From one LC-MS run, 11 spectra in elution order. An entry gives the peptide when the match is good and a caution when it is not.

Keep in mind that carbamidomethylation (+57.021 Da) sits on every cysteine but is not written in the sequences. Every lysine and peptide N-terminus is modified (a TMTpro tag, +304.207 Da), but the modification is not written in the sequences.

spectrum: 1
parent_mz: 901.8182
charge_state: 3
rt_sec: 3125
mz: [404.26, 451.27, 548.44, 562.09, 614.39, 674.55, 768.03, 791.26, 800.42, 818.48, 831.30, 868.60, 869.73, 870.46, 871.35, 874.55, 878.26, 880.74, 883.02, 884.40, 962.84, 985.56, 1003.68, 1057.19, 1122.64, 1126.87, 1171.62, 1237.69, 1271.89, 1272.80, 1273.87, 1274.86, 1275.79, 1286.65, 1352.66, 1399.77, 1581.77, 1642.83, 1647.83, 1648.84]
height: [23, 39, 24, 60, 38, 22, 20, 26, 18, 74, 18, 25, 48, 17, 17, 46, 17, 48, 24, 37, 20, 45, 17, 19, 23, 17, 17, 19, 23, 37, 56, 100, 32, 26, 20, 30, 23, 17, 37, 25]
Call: no confident match
Observed mass: 2702.433 Da

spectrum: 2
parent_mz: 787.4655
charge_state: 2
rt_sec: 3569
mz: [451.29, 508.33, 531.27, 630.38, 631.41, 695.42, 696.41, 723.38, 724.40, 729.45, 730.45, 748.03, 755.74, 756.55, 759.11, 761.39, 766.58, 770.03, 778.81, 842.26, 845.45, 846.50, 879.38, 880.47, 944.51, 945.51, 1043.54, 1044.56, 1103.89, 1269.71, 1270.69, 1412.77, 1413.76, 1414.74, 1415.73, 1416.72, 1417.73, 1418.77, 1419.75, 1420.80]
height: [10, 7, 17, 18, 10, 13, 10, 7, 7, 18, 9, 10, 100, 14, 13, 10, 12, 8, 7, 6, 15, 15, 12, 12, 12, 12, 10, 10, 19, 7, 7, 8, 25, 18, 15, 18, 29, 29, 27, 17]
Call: PEVVGQTSALLR
Probability correct: 75%
Observed mass: 1572.916 Da
Labelled peaks: [(729.45, "b4"), (630.38, "b3"), (531.27, "b2"), (845.45, "y8"), (944.51, "y9"), (1043.54, "y10"), (730.45, "b4 iso1"), (1269.71, "b10-NH3"), (1270.69, "b10-NH3 iso1")]

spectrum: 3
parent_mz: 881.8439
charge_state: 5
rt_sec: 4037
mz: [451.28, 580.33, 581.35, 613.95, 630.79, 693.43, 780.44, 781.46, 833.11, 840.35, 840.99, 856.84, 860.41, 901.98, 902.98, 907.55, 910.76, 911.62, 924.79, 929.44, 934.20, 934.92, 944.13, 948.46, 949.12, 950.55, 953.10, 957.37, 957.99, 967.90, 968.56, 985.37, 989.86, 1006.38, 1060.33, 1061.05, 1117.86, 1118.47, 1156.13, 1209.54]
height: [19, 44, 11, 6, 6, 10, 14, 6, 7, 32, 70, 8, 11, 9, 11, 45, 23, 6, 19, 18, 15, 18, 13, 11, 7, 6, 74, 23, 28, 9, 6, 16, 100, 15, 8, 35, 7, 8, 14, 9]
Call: HFPEAGIHYPDSTTGDGKPLATDYN[Deamidated]GNCSLEK
Probability correct: 70%
Lower-ranked matches: HFPEAGIHYPDSTTGDGKPLATDYNGN[Deamidated]CSLEK, probability 15%
The site of the modification is ambiguous.
Organism: Homo sapiens | Observed mass: 4404.183 Da
Labelled peaks for the first candidate: [(580.33, "y2"), (957.99, "b15 2+"), (910.76, "b20 3+"), (451.28, "y1"), (929.44, "b14 2+"), (1006.38, "b23 3+ or b16-H2O 2+"), (934.20, "b21 3+"), (780.44, "y4"), (1156.13, "b27 3+"), (944.13, "y14 2+"), (581.35, "y2 iso1"), (693.43, "y3"), (1209.54, "y8-NH3 or b28 3+"), (967.90, "b22 3+"), (613.95, "y8 2+"), (781.46, "y4 iso1")]

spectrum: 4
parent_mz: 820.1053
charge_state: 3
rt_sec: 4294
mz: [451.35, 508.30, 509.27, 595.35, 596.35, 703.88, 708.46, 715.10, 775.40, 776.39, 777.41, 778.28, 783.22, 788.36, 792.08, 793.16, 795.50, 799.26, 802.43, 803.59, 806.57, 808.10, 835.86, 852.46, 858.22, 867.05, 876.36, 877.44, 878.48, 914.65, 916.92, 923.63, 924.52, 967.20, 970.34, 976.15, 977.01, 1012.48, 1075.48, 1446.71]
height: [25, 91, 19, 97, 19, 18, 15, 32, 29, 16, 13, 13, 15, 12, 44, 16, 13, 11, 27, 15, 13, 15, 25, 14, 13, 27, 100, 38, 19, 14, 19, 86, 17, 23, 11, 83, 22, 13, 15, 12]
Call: DLELTPN[Deamidated]SGTLCGSLSGK
Probability correct: 85%
Modified residues: deamidation on N7 | Explained intensity: 68% | Organism: Homo sapiens | Observed mass: 2457.294 Da
Labelled peaks: [(876.36, "b14 2+ or b5"), (595.35, "y3"), (508.30, "y2"), (923.63, "b15-H2O 2+"), (976.15, "b16 2+"), (792.08, "y13 2+"), (715.10, "b11-H2O 2+"), (775.40, "b4"), (867.05, "b14-H2O 2+"), (451.35, "y1"), (967.20, "b16-H2O 2+"), (596.35, "y3 iso1"), (509.27, "y2 iso1"), (776.39, "b4 iso1"), (708.46, "y4"), (852.46, "y6"), (1012.48, "y7"), (795.50, "y5"), (1446.71, "b11")]

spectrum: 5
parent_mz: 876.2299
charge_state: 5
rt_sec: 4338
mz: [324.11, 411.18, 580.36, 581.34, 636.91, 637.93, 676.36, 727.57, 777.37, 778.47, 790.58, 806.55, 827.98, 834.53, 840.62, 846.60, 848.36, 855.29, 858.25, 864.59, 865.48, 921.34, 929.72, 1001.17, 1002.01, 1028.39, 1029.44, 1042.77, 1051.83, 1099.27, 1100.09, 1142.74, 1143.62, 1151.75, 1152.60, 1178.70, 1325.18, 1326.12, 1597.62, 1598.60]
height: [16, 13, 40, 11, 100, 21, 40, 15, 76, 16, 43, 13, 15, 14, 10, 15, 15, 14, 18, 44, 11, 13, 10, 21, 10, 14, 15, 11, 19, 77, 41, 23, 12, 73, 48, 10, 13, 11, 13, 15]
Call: THLCDVEIPGQGPMCESNSTMPGPSLESPVSTPAGK at M+1
Probability correct: 90%
Modified residues: only the fixed ones | Explained intensity: 35% | Organism: Homo sapiens | Observed mass: 4376.113 Da (M+1 peak)
Labelled peaks: [(636.91, "b8 2+"), (777.37, "y5"), (864.59, "y6"), (676.36, "y4"), (580.36, "b7 2+"), (778.47, "y5 iso1"), (806.55, "b12 2+"), (1325.18, "b21 2+"), (865.48, "y6 iso1")]

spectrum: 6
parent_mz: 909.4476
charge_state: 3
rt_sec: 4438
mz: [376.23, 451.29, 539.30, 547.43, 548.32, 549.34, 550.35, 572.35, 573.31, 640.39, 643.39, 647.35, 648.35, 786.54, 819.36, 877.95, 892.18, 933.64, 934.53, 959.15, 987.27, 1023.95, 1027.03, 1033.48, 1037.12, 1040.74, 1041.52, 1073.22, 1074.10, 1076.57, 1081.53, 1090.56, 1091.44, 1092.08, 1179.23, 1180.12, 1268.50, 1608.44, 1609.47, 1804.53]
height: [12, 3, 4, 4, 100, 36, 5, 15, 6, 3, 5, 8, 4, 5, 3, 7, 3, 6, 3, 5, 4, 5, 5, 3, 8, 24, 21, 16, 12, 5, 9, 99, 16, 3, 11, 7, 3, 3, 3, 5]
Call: FHCQCPPGRVGPTCADEK at M+2
Probability correct: 40%
Observed mass: 2725.321 Da (M+2 peak)
Labelled peaks: [(1073.22, "b16 2+"), (572.35, "b2-NH3"), (573.31, "b2-NH3 iso1"), (451.29, "y1")]

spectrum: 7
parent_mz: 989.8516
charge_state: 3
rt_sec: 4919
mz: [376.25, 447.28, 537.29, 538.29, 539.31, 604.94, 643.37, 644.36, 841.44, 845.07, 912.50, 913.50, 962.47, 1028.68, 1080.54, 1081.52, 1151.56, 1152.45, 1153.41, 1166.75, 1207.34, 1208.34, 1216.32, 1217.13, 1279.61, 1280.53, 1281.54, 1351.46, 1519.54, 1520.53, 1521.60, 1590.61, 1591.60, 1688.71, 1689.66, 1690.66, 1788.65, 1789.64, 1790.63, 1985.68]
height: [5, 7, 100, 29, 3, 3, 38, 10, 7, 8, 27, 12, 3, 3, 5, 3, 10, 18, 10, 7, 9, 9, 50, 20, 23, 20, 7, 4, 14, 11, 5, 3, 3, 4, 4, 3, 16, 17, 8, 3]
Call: AAPVPTAPAAGAPLM[Oxidation]DFGNDFVPPAPR
Probability correct: 85%
Modified residues: oxidation on M15 | Explained intensity: 71% | Organism: Homo sapiens | Observed mass: 2966.533 Da
Labelled peaks: [(537.29, "y5"), (1216.32, "b22 2+"), (643.37, "b4"), (538.29, "y5 iso1"), (912.50, "b7"), (1279.61, "b12"), (1280.53, "b12 iso1"), (913.50, "b7 iso1"), (644.36, "b4 iso1"), (1151.56, "b10"), (1207.34, "b22-H2O 2+"), (845.07, "y15 2+"), (447.28, "b2"), (1166.75, "b21 2+"), (841.44, "b6"), (1080.54, "b9"), (376.25, "b1"), (1689.66, "y15 iso1"), (1688.71, "y15"), (1591.60, "y14"), (604.94, "b11 2+"), (1028.68, "y20 2+"), (1081.52, "b9 iso1")]

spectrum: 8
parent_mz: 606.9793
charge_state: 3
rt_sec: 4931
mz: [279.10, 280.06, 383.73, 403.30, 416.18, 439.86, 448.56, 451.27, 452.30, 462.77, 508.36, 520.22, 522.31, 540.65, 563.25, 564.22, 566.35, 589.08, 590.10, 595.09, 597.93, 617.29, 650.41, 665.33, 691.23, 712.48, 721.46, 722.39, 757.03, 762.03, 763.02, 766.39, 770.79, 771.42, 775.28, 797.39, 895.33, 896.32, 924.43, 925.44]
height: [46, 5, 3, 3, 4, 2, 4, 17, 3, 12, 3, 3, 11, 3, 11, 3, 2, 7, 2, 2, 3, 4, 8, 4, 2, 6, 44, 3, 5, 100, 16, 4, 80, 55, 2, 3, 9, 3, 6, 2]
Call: FNVTGTPEQYVPY
Probability correct: 90%
Modified residues: only the fixed ones | Explained intensity: 62% | Organism: Homo sapiens | Observed mass: 1817.916 Da
Labelled peaks: [(762.03, "b11-H2O 2+"), (770.79, "b11 2+"), (279.10, "y2"), (721.46, "b10 2+"), (462.77, "b6 2+"), (895.33, "y7"), (924.43, "b6"), (665.33, "b3"), (766.39, "b4"), (896.32, "y7 iso1"), (566.35, "b2"), (925.44, "b6 iso1")]

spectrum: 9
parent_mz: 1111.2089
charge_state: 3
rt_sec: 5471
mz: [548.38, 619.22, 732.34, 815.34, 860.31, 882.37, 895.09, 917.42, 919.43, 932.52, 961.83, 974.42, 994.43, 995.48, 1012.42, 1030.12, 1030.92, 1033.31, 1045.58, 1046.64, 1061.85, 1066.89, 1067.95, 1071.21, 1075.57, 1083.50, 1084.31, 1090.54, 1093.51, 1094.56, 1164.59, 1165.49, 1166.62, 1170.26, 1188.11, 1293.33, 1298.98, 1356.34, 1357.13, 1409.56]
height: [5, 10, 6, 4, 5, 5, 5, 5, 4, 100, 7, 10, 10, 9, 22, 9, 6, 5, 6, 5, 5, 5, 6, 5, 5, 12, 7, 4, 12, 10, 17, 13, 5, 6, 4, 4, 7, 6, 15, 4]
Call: YMNPAIVAPDGFDIIDM[Oxidation]TAGGQINSDQR at M+2
Probability correct: 80%
Lower-ranked matches: YMN[Deamidated]PAIVAPDGFDIIDM[Oxidation]TAGGQINSDQR at M+1, probability 10%
Either deamidation, or the instrument picked a heavier isotope.
Organism: Homo sapiens | Observed mass: 3330.605 Da (M+2 peak)
Labelled peaks for the first candidate: [(1164.59, "b8"), (1357.13, "y26-H2O 2+"), (1165.49, "b8 iso1"), (1093.51, "b7"), (1083.50, "y20 2+ or b17-H2O 2+"), (974.42, "y9"), (994.43, "b6"), (619.22, "y5"), (1094.56, "b7 iso1"), (1356.34, "b23 2+"), (1045.58, "y10"), (732.34, "y6"), (1075.57, "b7-H2O"), (917.42, "y8"), (1046.64, "y10 iso1"), (860.31, "y7")]

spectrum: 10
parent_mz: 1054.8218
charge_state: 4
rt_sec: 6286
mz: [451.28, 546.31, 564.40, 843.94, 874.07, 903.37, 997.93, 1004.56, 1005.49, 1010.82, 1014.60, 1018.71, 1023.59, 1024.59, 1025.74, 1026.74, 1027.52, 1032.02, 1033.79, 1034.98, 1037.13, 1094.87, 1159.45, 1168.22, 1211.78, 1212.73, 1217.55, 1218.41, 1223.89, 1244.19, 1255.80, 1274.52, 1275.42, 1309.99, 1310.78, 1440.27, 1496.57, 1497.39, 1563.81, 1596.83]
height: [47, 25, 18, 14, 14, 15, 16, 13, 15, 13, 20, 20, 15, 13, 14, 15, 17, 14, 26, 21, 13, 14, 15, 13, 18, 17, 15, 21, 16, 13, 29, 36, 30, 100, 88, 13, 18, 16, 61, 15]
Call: EEIKEPENIN[Deamidated]AALQETEAPYISIACDLIK at M+1
Probability correct: 45%
Lower-ranked matches: EEIKEPEN[Deamidated]INAALQETEAPYISIACDLIK at M+1, probability 40%; EEIKEPENINAALQ[Deamidated]ETEAPYISIACDLIK at M+1, probability 5%
Organism: Homo sapiens | Observed mass: 4215.258 Da (M+1 peak)
Labelled peaks for the first candidate: [(1309.99, "b18 2+"), (451.28, "y1"), (1274.52, "b17 2+"), (1218.41, "y27 3+"), (564.40, "y2"), (1223.89, "y8"), (1023.59, "y6"), (903.37, "b10 2+"), (1596.83, "y11 or b23 2+"), (1159.45, "b15 2+"), (1440.27, "b20 2+")]

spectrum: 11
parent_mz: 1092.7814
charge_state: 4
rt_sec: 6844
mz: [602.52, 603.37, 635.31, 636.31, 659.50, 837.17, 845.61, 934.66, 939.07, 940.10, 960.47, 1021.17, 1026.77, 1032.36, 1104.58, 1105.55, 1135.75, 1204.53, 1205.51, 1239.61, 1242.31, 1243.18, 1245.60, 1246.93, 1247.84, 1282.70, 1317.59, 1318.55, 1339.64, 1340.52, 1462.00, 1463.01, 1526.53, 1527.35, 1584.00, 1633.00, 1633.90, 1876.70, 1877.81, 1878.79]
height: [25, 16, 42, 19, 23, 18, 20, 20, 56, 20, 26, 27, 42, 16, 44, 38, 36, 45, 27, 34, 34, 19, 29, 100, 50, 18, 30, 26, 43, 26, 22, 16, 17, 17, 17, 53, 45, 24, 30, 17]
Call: DYCGCMIIEDEDAPISITLDDTKPDGSLPAIMGF
Probability correct: 90%
Modified residues: only the fixed ones | Explained intensity: 59% | Organism: Homo sapiens | Observed mass: 4367.096 Da
Labelled peaks: [(1246.93, "y21 2+"), (939.07, "b13 2+"), (1633.00, "b23 2+"), (1204.53, "b7"), (1104.58, "y11"), (1339.64, "y23 2+"), (635.31, "y6"), (1105.55, "y11 iso1"), (1242.31, "b19-H2O 2+"), (1877.81, "b13 iso1"), (1317.59, "b8"), (1205.51, "b7 iso1"), (960.47, "b5"), (1318.55, "b8 iso1"), (1876.70, "b13"), (659.50, "b8 2+"), (1462.00, "y25 2+"), (934.66, "y15 2+"), (636.31, "y6 iso1"), (1526.53, "y26 2+")]

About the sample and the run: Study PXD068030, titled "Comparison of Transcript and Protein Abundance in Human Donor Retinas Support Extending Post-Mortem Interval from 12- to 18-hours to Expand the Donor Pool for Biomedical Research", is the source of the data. The sample was obtained from Homo sapiens. Sample details: material: retina (macular punch inferior to fovea); mixed in multiplex: post-mortem interval 12 h and 18 h, 7 donors; fraction: high pH fraction 25% acetonitrile. The peptides come from proteins digested with trypsin. These are CID spectra acquired on Orbitrap Eclipse. Fragment masses are of low resolution, good to about 0.5 m/z.